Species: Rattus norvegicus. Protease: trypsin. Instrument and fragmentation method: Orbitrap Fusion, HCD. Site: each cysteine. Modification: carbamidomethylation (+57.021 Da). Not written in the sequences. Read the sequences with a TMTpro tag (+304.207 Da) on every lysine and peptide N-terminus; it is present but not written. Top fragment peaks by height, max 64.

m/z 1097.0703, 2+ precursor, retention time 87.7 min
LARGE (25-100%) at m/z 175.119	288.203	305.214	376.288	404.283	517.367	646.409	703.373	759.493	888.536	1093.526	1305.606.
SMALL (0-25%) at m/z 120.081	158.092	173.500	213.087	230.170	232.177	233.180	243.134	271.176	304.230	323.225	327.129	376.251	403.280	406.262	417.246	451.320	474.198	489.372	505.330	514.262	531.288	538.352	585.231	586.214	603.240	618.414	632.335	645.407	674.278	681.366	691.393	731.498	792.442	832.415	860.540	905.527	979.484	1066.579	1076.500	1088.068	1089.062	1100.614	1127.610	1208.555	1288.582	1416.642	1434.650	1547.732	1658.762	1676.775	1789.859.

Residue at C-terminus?
R, arginine.

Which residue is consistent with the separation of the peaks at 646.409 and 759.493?
For a gap of 113.084, the match is leucine or isoleucine (L/I), with residue mass 113.084.

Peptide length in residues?
16 amino acid residues.

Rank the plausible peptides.
VLELEPDNFEATNELR [firm]

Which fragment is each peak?
ion	m/z
b1	404.283
y11	1305.606
b3	646.409
y9	1093.526
a1	376.288
b5	888.536
intact tag	305.214
b2	517.367
y6	703.373
b4	759.493
y2	288.203
y1	175.119
y13	1547.732
y15	1789.859
y12	1434.650
y9-17	1076.500
a3	618.414
y5	632.335
y14	1676.775
immonium F	120.081
y4	531.288
internal PDN	327.129
y4-17	514.262
y3	417.246
internal PDNFE	603.240
internal LE	243.134
y8	979.484
y2-17	271.176
b7	1100.614
y7	832.415
y11-17	1288.582
a4	731.498
a5	860.540
y1-17	158.092
internal PDNF	474.198
internal PDNFEA	674.278
y12-18	1416.642
internal PD	213.087
y10	1208.555
p-18^2	1088.068
a2	489.372
y14-18	1658.762

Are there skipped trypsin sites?
None.